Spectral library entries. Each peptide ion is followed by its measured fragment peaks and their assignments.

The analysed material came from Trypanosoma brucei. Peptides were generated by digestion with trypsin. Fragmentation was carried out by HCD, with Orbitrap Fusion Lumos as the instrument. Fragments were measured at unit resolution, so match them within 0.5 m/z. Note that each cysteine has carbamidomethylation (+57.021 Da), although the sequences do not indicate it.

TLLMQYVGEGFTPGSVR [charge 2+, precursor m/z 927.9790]
175.2: I = 18 y1
187.2: I = 61 a2
188.1: I = 12
215.2: I = 61 b2
245.1: I = 8
260.1: I = 16
328.2: I = 44 b3
329.3: I = 9
373.2: I = 13
423.2: I = 9
456.3: I = 8
459.3: I = 11 b4
498.3: I = 16 y5-NH3
515.4: I = 45 y5
516.3: I = 15 y5 isotope
616.4: I = 17 y6
763.4: I = 10 y7
820.5: I = 40 y8
821.5: I = 19
900.6: I = 13
901.6: I = 18
902.6: I = 10
910.6: I = 100
949.5: I = 10 y9
950.6: I = 9
1006.6: I = 93 y10
1007.5: I = 50 y10 isotope
1008.5: I = 14
1016.7: I = 8
1105.6: I = 58 y11
1106.6: I = 31 y11 isotope
1107.7: I = 9
1268.7: I = 51 y12
1269.7: I = 34 y12 isotope
1270.7: I = 9
1379.8: I = 13 y13-NH3
1396.8: I = 31 y13
1397.8: I = 21 y13 isotope
1527.8: I = 17 y14
1528.8: I = 14 y14 isotope
ID confidence: secure, 99%

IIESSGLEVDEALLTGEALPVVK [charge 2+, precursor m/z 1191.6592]
199.2: I = 22 a2
209.1: I = 11 b2-H2O
227.2: I = 16 b2
246.1: I = 21 y2
356.2: I = 11 b3
429.2: I = 11
440.2: I = 11
442.3: I = 100 y4
443.2: I = 21 y4 isotope
456.2: I = 18
474.3: I = 14
555.5: I = 17 y5
567.3: I = 11
569.3: I = 11 b6-H2O
585.3: I = 20
587.3: I = 16 b6
626.5: I = 15 y6
657.4: I = 11
698.4: I = 10
700.4: I = 11 b7
716.4: I = 10
730.4: I = 11
812.6: I = 31 y8
813.5: I = 13 y8 isotope
900.4: I = 14
913.6: I = 41 y9
914.6: I = 10 y9 isotope
1026.7: I = 34 y10
1027.7: I = 14 y10 isotope
1139.8: I = 21 y11
1140.7: I = 13 y11 isotope
1210.9: I = 19 y12
1339.9: I = 12 y13
1454.9: I = 37 y14
1455.9: I = 16 y14 isotope
1554.0: I = 25 y15
1555.1: I = 17 y15 isotope
1683.0: I = 25 y16
1684.1: I = 11 y16 isotope
1853.2: I = 10 y18
ID confidence: secure, 99%

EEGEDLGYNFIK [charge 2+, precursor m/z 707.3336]
129.2: I = 61 y1-H2O
130.2: I = 61
136.2: I = 50 immonium Y
147.2: I = 54 y1
159.1: I = 54
169.2: I = 28
175.2: I = 52
187.2: I = 80
201.2: I = 29
203.2: I = 43
213.2: I = 33
231.2: I = 71 a2
241.2: I = 57 b2-H2O
251.2: I = 32
252.2: I = 28
259.1: I = 29 b2
260.2: I = 39 y2
270.2: I = 33
284.2: I = 37
298.2: I = 30 b3-H2O
302.2: I = 57
335.2: I = 34
407.3: I = 37 y3
482.3: I = 36
521.4: I = 38 y4
560.4: I = 29 b5
561.3: I = 29
650.5: I = 34
671.4: I = 37
684.4: I = 28 y5
689.4: I = 50
720.4: I = 35
741.5: I = 100 y6
742.5: I = 35 y6 isotope
821.5: I = 60
822.5: I = 32
854.6: I = 45 y7
969.6: I = 46 y8
1007.6: I = 49 b9
1155.7: I = 40 y10
ID confidence: secure, 99%

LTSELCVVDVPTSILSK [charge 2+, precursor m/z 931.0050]
187.2: I = 14 a2
197.2: I = 13 b2-H2O
215.2: I = 23 b2
217.1: I = 19 y2-NH3
234.2: I = 15 y2
260.2: I = 14
284.2: I = 23 b3-H2O
300.2: I = 16
318.2: I = 14
330.2: I = 19 y3-NH3
347.2: I = 27 y3
373.2: I = 13
381.3: I = 14
385.2: I = 14
399.2: I = 21
403.2: I = 12 a4
413.2: I = 27 b4-H2O
431.2: I = 32 b4
474.2: I = 15
482.3: I = 12
512.3: I = 17
547.4: I = 13 y5
560.3: I = 17
573.3: I = 14
581.4: I = 14
595.4: I = 12
745.5: I = 100 y7
746.5: I = 38 y7 isotope
844.6: I = 28 y8
845.5: I = 14 y8 isotope
959.6: I = 33 y9
960.6: I = 21 y9 isotope
1058.7: I = 46 y10
1059.7: I = 25 y10 isotope
1157.7: I = 24 y11
1158.7: I = 15 y11 isotope
1314.7: I = 20 b12
1315.7: I = 17 b12 isotope
1317.8: I = 24 y12
1318.7: I = 25
ID confidence: secure, 99%

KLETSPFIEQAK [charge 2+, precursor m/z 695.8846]
122.1: I = 12
129.1: I = 100 y1-H2O
130.1: I = 23
131.1: I = 11
136.1: I = 10
147.2: I = 27 y1
159.1: I = 9
197.2: I = 12
218.2: I = 14 y2
242.2: I = 12 b2
243.1: I = 12
262.2: I = 13
328.2: I = 13 y3-H2O
329.2: I = 14 y3-NH3
346.2: I = 13 y3
353.3: I = 11 b3-H2O
371.3: I = 14 b3
457.3: I = 10 y4-H2O
475.3: I = 25 y4
559.4: I = 11 b5
560.3: I = 17
588.4: I = 15 y5
659.4: I = 10
677.5: I = 11
678.4: I = 11
686.6: I = 13
687.6: I = 13
803.5: I = 14 b7
832.6: I = 41 y7
833.6: I = 16 y7 isotope
916.6: I = 13 b8
919.6: I = 17 y8
1020.6: I = 22 y9
1021.6: I = 15 y9 isotope
1045.7: I = 10 b9
1149.7: I = 33 y10
1150.7: I = 19 y10 isotope
1244.8: I = 9 b11
1262.8: I = 20 y11
1263.7: I = 16 y11 isotope
ID confidence: secure, 99%

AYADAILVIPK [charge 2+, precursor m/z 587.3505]
129.2: I = 13 y1-H2O
130.2: I = 8
136.2: I = 78 immonium Y
147.1: I = 13 y1
159.1: I = 11
175.2: I = 10
183.2: I = 10
185.2: I = 8
187.1: I = 8
207.2: I = 100 a2
208.2: I = 11
226.2: I = 9 y2-H2O
227.2: I = 8
235.2: I = 40 b2
244.2: I = 54 y2
255.2: I = 10
258.2: I = 12
272.2: I = 18
298.2: I = 10
300.2: I = 17
326.3: I = 10
357.3: I = 17 y3
369.2: I = 10
371.2: I = 14
397.3: I = 13
399.3: I = 8
413.3: I = 19
456.3: I = 12 y4
470.3: I = 10 y9++
484.3: I = 21
508.3: I = 10
512.3: I = 18
569.4: I = 24 y5
583.4: I = 23
674.4: I = 10
761.5: I = 11
868.7: I = 10 y8
874.6: I = 20
875.6: I = 8
939.7: I = 14 y9
ID confidence: secure, 99%